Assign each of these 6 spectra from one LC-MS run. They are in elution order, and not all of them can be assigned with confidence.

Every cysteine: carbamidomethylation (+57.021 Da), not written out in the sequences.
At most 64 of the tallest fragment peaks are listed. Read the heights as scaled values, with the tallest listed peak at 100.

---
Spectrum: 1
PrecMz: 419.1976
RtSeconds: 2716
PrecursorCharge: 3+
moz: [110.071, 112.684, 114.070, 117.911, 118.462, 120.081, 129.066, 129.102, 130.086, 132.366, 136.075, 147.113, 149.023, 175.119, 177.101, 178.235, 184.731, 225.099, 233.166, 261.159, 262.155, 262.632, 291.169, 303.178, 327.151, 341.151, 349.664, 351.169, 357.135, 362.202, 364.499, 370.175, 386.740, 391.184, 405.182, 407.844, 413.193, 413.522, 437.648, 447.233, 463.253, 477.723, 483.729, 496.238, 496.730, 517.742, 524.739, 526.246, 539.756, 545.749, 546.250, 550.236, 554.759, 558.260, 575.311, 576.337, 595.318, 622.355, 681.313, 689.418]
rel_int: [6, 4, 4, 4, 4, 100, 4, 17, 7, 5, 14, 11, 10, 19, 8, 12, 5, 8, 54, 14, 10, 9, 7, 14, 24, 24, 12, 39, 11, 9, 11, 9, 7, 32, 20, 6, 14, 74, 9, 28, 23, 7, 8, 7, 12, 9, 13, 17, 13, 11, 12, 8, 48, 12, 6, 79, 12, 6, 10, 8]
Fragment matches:
immonium F 120.081
y(1) 175.119
a(2) 177.101
y(2) 262.155
y(9)+++ 351.169
y(10)+++ 370.175
prec-H2O+++ 413.193
prec-NH3+++ 413.522
y(4) 447.233
y(8)++ 477.723
y(9)-NH3++ 517.742
y(9)++ 526.246
y(10)-H2O++ 545.749
y(10)-NH3++ 546.250
y(10)++ 554.759
y(5)-NH3 558.260
Top candidate: FGPLVEQGQSR + a calcium ion in place of two protons (+37.947 Da) (site open) (prob. 90%)
Observed mass: 1254.571 Da

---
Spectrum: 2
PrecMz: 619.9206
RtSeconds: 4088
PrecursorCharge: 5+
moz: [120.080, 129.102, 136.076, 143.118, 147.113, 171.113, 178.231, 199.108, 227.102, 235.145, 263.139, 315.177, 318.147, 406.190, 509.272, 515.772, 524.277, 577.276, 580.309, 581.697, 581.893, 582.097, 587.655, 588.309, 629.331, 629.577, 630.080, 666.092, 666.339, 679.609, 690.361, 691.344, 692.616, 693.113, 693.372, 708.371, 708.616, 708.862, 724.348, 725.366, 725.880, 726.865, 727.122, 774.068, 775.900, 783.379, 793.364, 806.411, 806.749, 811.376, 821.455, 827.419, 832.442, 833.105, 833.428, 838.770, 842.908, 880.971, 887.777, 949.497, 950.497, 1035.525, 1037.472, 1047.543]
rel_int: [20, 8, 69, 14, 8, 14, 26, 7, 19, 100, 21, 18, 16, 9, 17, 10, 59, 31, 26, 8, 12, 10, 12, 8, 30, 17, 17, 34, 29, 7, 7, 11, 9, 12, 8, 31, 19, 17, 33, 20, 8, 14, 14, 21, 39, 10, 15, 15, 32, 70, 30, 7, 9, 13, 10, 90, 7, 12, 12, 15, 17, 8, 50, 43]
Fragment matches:
immonium Y 136.076
a(2) 235.145
b(2) 263.139
y(6)++ 315.177
AVM(ox) internal 318.147
y(17)+++ 587.655
y(14)++ 725.366
y(22)+++ 774.068
y(15)++ 775.900
y(23)+++ 806.411
y(23)+++ isotope 806.749
y(16)++ 832.442
y(24)+++ 838.770
y(17)++ 880.971
y(25)+++ 887.777
y(18)++ 949.497
y(20)++ 1035.525
Top candidate: YVAVM(ox)PPHIGDHPLTGAYTVTLDGRGPSR at M+2 (prob. 90%)
Observed mass: 3094.567 Da (M+2 peak)

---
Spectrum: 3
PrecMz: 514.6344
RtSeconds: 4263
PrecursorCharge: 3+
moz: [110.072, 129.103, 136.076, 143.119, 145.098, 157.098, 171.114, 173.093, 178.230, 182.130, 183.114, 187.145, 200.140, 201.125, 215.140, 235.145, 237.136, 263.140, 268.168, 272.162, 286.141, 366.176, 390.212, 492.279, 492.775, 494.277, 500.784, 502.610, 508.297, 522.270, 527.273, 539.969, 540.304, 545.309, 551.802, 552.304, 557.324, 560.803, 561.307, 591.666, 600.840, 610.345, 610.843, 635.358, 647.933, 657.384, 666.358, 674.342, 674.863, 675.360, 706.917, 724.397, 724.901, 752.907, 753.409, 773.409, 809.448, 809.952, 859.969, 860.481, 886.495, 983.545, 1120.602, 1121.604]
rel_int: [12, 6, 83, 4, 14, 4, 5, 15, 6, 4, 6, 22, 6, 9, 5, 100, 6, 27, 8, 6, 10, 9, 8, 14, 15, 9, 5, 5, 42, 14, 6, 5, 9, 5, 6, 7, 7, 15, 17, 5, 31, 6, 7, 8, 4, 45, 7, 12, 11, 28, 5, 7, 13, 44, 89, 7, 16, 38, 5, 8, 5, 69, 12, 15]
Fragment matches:
a(2) 200.140
y(8)++ 500.784
prec-H2O+++ 508.297
y(4) 545.309
y(9)++ 557.324
y(10)++ 600.840
y(11)++ 657.384
y(12)++ 706.917
Top candidate: QVLSLRGELEQLR at M+1 (prob. 75%)
Observed mass: 1540.881 Da (M+1 peak)

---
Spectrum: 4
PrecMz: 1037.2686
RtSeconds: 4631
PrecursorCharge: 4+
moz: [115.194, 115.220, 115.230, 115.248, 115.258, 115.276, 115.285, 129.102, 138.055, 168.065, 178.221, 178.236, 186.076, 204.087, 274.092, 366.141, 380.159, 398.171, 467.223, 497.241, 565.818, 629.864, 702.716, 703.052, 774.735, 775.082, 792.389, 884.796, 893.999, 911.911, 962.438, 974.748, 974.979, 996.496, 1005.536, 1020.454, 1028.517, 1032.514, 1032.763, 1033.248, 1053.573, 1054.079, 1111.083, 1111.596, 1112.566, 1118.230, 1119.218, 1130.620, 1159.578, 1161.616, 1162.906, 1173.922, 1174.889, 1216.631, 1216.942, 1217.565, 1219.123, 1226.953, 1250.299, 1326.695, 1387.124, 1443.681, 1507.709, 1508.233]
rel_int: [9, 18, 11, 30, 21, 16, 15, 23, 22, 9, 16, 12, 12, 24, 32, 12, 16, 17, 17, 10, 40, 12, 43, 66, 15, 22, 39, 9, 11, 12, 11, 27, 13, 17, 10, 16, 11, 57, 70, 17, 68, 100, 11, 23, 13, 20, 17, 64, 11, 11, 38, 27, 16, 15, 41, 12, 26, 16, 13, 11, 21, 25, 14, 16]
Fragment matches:
b(3)-H2O 380.159
b(3) 398.171
y(3) 467.223
b(4) 497.241
y(9)++ 565.818
y(10)++ 629.864
y(18)+++ 702.716
y(18)+++ isotope 703.052
y(20)+++ 774.735
y(6) 792.389
b(15)++ 911.911
b(16)++ 962.438
prec-NH3++++ 1032.514
prec-NH3++++ isotope 1032.763
y(18)++ 1053.573
y(18)++ isotope 1054.079
y(19)++ 1111.083
b(29)+++ 1118.230
y(9) 1130.620
y(20)++ 1161.616
y(30)+++ 1173.922
y(21)++ 1219.123
b(24)++ 1387.124
b(25)++ 1443.681
b(26)++ 1507.709
Top candidate: YSFVQGEYRDTFTIDTDPSHNEGIIKPIKPLDYER at M+2 (prob. 90%)
Observed mass: 4145.045 Da (M+2 peak)

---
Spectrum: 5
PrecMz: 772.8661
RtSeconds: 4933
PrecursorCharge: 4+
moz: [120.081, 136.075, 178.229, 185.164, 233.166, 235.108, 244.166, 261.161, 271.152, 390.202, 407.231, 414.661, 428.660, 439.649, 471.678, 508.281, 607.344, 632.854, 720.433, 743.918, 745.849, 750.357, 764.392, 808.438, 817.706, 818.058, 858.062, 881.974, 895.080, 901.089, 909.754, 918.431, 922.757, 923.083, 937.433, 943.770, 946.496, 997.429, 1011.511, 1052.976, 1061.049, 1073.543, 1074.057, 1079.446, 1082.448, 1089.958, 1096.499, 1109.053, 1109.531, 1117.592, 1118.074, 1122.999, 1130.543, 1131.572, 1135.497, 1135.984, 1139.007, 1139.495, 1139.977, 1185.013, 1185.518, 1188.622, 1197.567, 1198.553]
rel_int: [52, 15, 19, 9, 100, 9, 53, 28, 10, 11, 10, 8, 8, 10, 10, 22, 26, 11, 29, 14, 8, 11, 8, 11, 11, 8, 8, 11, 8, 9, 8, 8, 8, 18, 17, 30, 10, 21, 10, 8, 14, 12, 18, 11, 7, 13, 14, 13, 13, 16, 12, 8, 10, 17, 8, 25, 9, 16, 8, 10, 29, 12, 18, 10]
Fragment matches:
immonium F 120.081
immonium Y 136.075
a(2) 233.166
y(2) 244.166
b(2) 261.161
y(3)-NH3 390.202
y(3) 407.231
y(4) 508.281
y(5) 607.344
y(6) 720.433
y(13)++ 743.918
y(14)++ 808.438
y(15)++ 881.974
y(16)++ 946.496
y(19)-NH3++ 1109.053
b(19)++ 1185.013
Top candidate: FIEQFHNVEEFEARPDDLVIVTYPK and an iron(III) ion in place of three protons (+52.911 Da), position not fixed by the fragments (prob. 40%)
Observed mass: 3087.435 Da

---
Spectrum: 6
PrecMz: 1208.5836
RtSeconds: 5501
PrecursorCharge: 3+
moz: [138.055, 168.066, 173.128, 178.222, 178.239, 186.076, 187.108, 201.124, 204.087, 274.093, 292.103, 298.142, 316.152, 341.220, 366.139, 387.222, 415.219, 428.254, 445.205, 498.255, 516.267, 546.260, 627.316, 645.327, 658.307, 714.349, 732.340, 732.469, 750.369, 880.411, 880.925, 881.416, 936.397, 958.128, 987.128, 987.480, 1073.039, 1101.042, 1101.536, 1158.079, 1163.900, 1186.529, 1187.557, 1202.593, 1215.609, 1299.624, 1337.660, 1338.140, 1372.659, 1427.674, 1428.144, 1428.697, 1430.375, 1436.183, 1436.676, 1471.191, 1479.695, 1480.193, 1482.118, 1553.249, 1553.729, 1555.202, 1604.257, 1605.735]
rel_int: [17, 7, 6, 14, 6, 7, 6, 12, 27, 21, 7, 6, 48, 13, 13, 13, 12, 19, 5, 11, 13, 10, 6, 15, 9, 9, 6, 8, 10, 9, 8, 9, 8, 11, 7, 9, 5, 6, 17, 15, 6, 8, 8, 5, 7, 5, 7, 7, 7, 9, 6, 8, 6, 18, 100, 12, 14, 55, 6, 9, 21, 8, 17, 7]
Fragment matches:
a(2) 173.128
b(2) 201.124
b(3)-H2O 298.142
b(3) 316.152
y(3) 341.220
b(4) 415.219
y(4) 428.254
b(5)-H2O 498.255
b(5) 516.267
b(6)-H2O 645.327
y(6) 658.307
b(7) 750.369
y(15)++ 880.411
y(8) 936.397
y(20)++ 1101.042
y(20)++ isotope 1101.536
y(10) 1186.529
y(11) 1299.624
y(26)-NH3++ 1427.674
y(26)++ 1436.183
y(26)++ isotope 1436.676
y(27)-NH3++ 1471.191
y(27)++ 1479.695
y(27)++ isotope 1480.193
y(28)++ 1553.249
Top candidate: SLDVTFSPTDEDIGTALVCQATLHIYDDDSPPK at M+3 (prob. 70%) / SLDVTFSPTDEDIGTALVCQ(deam)ATLHIYDDDSPPK at M+2 (prob. 20%)
Observed mass: 3622.729 Da (M+3 peak)

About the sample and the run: Digest: trypsin. Spectra from Orbitrap Fusion Lumos, fragmentation method HCD.